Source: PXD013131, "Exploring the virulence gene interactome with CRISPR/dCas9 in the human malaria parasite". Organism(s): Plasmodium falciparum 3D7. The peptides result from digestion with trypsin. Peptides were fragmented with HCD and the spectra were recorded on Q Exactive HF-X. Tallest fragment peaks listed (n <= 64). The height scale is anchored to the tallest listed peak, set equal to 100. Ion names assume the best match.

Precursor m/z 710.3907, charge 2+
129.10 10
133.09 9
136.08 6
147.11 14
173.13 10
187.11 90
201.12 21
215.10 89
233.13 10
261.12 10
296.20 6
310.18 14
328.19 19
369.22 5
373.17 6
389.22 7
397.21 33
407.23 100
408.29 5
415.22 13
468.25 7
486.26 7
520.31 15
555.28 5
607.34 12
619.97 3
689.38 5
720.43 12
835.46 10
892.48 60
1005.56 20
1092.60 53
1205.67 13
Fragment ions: 147.11 y1; 310.18 y2; 407.23 y3; 520.31 y4; 607.34 y5; 720.43 y6; 835.46 y7; 892.48 y8; 1005.56 y9; 1092.60 y10; 1205.67 y11; 215.10 b2; 328.19 b3; 415.22 b4; 129.10 y1-H2O; 389.22 y3-H2O; 397.21 b4-H2O; 187.11 a2; 173.13 IS-CO internal; 201.12 IS internal; 233.13 PY-CO internal; 261.12 PY internal; 373.17 SLGD internal; 136.08 Y immonium
Peptide matches:
1. DVISLGDLSLPYK 99%
Modified residues: none | Calculated monoisotopic mass: 1418.7657 Da | Share of listed intensity explained: 92% | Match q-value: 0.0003 | From protein: Plasmepsin IV (PMIV, Q8IM16) | Position in protein: 210-222 | Stretches of unproven order: D1-V2